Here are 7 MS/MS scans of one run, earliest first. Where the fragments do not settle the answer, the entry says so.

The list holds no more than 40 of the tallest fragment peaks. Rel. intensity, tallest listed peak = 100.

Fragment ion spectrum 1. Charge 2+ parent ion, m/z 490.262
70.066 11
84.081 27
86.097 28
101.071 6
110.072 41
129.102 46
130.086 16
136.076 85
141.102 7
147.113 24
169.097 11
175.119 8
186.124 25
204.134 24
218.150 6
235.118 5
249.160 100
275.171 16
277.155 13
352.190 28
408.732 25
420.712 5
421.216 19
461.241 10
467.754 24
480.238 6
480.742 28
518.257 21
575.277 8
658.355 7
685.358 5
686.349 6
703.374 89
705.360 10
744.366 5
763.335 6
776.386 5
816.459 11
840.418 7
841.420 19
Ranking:
  YIK(cam)NEAGK (prob. 0.50)
  YIKNE(cam)AGK (prob. 0.25)
  something else (prob. 0.25)
These differ only in where the modification sits.
Fragment ions, taking the likeliest candidate:
84.081	imm. K-NH3
86.097	imm. L/I
129.102	y1-H2O
130.086	y1-NH3
136.076	imm. Y
147.113	y1
186.124	y2-H2O
204.134	y2
249.160	a2
275.171	y3
277.155	b2
352.190	y6++
408.732	y7++
518.257	y5
685.358	y6-H2O
686.349	y6-NH3
703.374	y6
705.360	b5
816.459	y7

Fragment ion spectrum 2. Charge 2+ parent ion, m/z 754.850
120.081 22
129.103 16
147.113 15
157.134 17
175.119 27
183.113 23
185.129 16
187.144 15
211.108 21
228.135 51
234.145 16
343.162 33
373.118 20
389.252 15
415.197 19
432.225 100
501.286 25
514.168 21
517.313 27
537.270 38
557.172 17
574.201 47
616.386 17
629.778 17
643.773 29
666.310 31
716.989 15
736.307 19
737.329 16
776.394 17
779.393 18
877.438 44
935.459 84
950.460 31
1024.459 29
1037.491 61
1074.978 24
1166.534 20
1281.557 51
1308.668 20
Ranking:
  LNDESGNLESW(ox)TK (prob. 0.70)
  something else (prob. 0.30)
Fragment ions:
129.103	y1-H2O
147.113	y1
211.108	b2-NH3
228.135	b2
343.162	b3
432.225	y3-H2O
537.270	y4
666.310	y5
779.393	y6
950.460	y8
1037.491	y9
1166.534	y10
1281.557	y11

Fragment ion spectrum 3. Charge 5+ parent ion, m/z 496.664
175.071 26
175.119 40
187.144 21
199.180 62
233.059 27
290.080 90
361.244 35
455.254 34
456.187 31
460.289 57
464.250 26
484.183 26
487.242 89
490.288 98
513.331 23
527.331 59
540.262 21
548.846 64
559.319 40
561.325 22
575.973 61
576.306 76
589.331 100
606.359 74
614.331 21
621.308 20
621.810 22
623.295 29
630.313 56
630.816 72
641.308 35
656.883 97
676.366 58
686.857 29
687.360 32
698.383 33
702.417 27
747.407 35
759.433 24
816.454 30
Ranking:
  M(ox)AHLATIGAHHVN(deam)GVAALHSDLVK (prob. 0.40)
  MAH(ox)LATIGAHHVN(deam)GVAALHSDLVK (prob. 0.10)
  something else (prob. 0.50)
These differ only in where the modification sits.
Fragment ions, taking the likeliest candidate:
540.262	b5
561.325	y5
575.973	y17+++
576.306	y17+++ iso1
623.295	b6-H2O
641.308	b6
698.383	y6

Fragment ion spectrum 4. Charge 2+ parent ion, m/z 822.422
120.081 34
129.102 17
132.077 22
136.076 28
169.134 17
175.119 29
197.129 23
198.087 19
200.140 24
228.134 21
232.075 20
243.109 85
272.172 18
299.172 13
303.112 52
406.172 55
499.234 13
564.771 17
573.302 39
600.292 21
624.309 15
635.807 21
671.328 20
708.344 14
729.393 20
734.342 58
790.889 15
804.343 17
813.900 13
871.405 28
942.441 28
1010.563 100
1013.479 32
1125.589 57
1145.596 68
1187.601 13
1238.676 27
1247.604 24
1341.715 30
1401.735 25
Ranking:
  (cam)-GQYIDPALSELQPR (prob. 0.70)
  something else (prob. 0.30)
Fragment ions:
136.076	imm. Y
175.119	y1
243.109	b2
272.172	y2
406.172	b3
729.393	y6
1010.563	y9
1125.589	y10
1238.676	y11
1401.735	y12

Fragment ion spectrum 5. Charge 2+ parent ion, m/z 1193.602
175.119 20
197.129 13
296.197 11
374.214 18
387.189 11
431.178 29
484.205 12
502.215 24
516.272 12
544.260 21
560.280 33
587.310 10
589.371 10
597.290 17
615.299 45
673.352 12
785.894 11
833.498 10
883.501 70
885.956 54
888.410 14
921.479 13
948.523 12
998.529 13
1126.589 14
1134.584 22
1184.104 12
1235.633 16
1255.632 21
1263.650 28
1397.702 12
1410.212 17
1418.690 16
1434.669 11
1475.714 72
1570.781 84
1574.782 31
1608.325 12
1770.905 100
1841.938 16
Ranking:
  SDLDLAPVVGYEQDPLIADQAR picked at isotope +1 (prob. 0.99)
PTMs: none
Fragment ions:
175.119	y1
197.129	PV internal
296.197	PVV internal
374.214	y3
431.178	b4
544.260	b5
560.280	y5
597.290	b6-H2O
615.299	b6
883.501	y8
885.956	y16++
921.479	y17++
998.529	y9
1126.589	y10
1184.104	p-H2O++
1255.632	y11
1418.690	y12
1475.714	y13
1574.782	y14
1770.905	y16
1841.938	y17

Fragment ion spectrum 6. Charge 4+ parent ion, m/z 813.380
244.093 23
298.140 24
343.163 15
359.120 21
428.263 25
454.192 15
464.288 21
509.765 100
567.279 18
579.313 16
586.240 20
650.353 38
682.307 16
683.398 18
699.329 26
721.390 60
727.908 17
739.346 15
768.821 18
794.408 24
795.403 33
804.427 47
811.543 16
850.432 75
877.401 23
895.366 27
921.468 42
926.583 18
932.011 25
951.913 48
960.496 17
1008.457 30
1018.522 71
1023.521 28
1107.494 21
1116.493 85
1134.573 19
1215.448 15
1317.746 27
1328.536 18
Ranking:
  GEAEDGHGFEGELSKDMLLTDPAEAADFVAK picked at isotope +1 (prob. 0.90)
PTMs: none
Fragment ions:
298.140	PAE internal
343.163	AEAA internal
464.288	y4
509.765	y10++
567.279	y11++
579.313	y5
650.353	y6
721.390	y7
850.432	y8
895.366	b17++
921.468	y9
951.913	b18++
1008.457	b19++
1018.522	y10
1107.494	b21-H2O++
1116.493	b21++
1215.448	b12
1328.536	b13

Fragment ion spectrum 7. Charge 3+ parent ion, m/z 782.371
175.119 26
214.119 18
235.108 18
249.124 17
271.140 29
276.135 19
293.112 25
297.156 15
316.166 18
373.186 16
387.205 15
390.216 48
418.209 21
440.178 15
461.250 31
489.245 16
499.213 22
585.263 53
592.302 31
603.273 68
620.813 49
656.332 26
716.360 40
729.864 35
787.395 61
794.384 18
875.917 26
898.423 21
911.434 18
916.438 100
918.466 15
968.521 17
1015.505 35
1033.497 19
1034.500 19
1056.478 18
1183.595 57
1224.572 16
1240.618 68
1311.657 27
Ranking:
  EFYQQALFHFPELSDGPYR picked at isotope +1 (prob. 0.35)
  something else (prob. 0.65)
Fragment ions:
175.119	y1
249.124	a2
418.209	y3-NH3
440.178	b3
1033.497	y9
1034.500	y17++

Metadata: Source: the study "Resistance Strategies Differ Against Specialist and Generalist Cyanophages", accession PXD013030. Protease: trypsin. Recorded with HCD fragmentation (instrument: Q Exactive).